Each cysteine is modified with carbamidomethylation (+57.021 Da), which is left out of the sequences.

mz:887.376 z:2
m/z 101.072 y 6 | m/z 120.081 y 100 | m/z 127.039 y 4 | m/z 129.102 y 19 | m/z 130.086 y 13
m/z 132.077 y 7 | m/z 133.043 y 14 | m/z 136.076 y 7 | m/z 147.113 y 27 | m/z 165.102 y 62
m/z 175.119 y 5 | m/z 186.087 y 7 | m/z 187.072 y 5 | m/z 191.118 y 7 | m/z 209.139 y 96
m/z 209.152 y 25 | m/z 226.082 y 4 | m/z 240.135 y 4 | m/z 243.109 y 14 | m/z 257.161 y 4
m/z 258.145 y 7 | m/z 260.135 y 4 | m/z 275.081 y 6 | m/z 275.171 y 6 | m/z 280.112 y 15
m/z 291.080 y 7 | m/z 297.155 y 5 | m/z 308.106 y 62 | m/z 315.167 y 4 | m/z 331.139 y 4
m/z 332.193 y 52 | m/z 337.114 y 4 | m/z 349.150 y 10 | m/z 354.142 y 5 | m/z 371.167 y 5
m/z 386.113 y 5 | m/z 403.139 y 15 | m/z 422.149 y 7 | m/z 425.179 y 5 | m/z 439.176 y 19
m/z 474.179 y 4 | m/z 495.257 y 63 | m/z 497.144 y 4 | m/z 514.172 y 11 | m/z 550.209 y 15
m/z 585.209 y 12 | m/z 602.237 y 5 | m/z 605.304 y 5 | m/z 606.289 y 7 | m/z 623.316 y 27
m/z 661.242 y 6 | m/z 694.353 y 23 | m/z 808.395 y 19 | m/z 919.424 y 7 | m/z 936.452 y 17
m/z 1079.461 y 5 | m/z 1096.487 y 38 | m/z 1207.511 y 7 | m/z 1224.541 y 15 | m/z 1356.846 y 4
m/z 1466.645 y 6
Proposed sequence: FCNQQCQNAQYGQK
Estimated confidence: 0.99
Calculated mass: 1772.7359 Da
Bond coverage: 12 of 13
Precursor neutral mass: 1772.737 Da
Order not fixed by the main ion series: F1-C2
Assigned peaks: 120.081 -> imm. F; 495.257 -> y4; 308.106 -> b2; 332.193 -> y3; 1096.487 -> y9; 623.316 -> y5; 147.113 -> y1; 694.353 -> y6; 808.395 -> y7; 129.102 -> y1-H2O; 936.452 -> y8; 280.112 -> a2; 403.139 -> int. CNQ; 550.209 -> b4; 1224.541 -> y10; 133.043 -> imm. C(cam); 243.109 -> int. NQ; 130.086 -> y1-NH3; 349.150 -> int. QYG; 136.076 -> imm. Y; 606.289 -> y5-NH3; 258.145 -> y2-NH3; 422.149 -> b3; 1207.511 -> y10-NH3; 919.424 -> y8-NH3; 186.087 -> int. NA; 101.072 -> imm. Q; 275.081 -> int. CN; 1466.645 -> y12; 275.171 -> y2; 661.242 -> b5-NH3; 1079.461 -> y9-NH3; 371.167 -> int. NQQ; 315.167 -> y3-NH3; 474.179 -> int. CQNA; 257.161 -> y2-H2O

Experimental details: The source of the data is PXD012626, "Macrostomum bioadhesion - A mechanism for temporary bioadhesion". The biological material was derived from Macrostomum lignano. Sample details: strain: DV1; material: tail tissue; extract: deglycosylated. Cleavage enzyme: trypsin. Instrument used: Q Exactive. Fragmentation used: HCD.